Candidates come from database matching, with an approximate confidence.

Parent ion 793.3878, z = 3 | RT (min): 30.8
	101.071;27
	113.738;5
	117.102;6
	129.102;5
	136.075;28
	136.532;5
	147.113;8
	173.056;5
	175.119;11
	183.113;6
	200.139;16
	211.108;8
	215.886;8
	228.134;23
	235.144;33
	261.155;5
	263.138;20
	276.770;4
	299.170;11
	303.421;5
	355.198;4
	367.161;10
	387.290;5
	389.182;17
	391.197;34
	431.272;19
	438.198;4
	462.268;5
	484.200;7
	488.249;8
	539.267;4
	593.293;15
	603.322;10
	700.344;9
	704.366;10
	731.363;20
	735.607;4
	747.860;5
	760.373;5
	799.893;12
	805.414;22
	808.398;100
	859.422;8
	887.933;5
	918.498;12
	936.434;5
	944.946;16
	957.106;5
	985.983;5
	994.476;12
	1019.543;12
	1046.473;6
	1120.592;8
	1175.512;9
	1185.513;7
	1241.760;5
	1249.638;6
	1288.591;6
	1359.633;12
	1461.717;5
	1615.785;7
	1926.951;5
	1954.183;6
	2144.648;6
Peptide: YVQVN(deam)GTPGPDETTLTTGDAGKR
Match confidence: 60%
Marked peaks: 808.398 = y16++, 391.197 = b3, 235.144 = a2, 136.075 = imm. Y, 101.071 = imm. Q, 228.134 = internal VQ, 805.414 = y8, 731.363 = y14++, 263.138 = b2, 431.272 = y4, 944.946 = y19++, 200.139 = internal VQ-CO, 918.498 = y9, 994.476 = y20++, 799.893 = y16-NH3++, 1019.543 = y10, 175.119 = y1, 603.322 = y6, 367.161 = internal PGPD, 704.366 = y7, 1120.592 = y11, 1615.785 = y16, 1249.638 = y12, 1461.717 = y14, 936.434 = y19-NH3++, 173.056 = internal N(deam)G

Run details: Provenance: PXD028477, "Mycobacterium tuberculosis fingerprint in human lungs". The study's record names Homo sapiens and Mycobacterium tuberculosis H37Rv. Experimental condition: material: exhaled breath condensate; extract: total protein, trypsin digest. Cleavage enzyme: trypsin. The spectra were recorded on Q Exactive HF-X.